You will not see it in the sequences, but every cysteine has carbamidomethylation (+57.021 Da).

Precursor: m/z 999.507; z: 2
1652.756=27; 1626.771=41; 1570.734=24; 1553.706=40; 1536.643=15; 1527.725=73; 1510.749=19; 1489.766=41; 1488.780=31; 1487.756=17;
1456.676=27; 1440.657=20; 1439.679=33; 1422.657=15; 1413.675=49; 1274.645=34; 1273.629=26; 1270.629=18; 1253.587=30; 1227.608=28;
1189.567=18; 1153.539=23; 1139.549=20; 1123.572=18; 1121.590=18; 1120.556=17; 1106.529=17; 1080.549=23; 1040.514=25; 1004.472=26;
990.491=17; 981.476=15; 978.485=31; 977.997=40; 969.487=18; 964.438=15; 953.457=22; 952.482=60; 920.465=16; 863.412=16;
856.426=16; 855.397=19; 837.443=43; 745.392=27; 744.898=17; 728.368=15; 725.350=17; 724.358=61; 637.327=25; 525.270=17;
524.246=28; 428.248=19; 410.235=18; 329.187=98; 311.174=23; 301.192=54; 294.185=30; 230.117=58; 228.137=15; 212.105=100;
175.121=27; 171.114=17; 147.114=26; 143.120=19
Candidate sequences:
  GTAVVNGEFK[Carbamyl]DLSLDDFK - 0.90
Intensity explained: 55%
Bond coverage: 14 of 17
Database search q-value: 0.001
Taxon: Homo sapiens
Order not shown by the fragments: G1-T2, G7-E8
Fragment ions: 212.105 [b3-H2O+] | 329.187 [b4+] | 724.358 [y6+] | 952.482 [y8+] | 230.117 [b3+] | 301.192 [a4+] | 837.443 [y7+] | 1553.706 [y13-NH3+] | 1274.645 [b12+] | 1439.679 [y12-NH3+] | 294.185 [y2+] | 1253.587 [y10-NH3+] | 524.246 [y4+] | 1456.676 [y12+] | 1652.756 [y14-NH3+] | 147.114 [y1+] | 637.327 [y5+] | 1570.734 [y13+] | 311.174 [b4-H2O+] | 428.248 [b5+] | 143.120 [int. AV-CO] | 1270.629 [y10+] | 410.235 [b5-H2O+] | 1123.572 [y9+] | 525.270 [b6-NH3+] | 990.491 [p-H2O++] | 171.114 [int. AV] | 1106.529 [y9-NH3+] | 920.465 [y16++] | 728.368 [b8+]

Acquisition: The sample derives from Homo sapiens. Conditions of this sample: strain: HK-2; material: cells. Proteins were proteolysed with trypsin. The peptide ions were fragmented by HCD; the mass spectrometer was Q Exactive.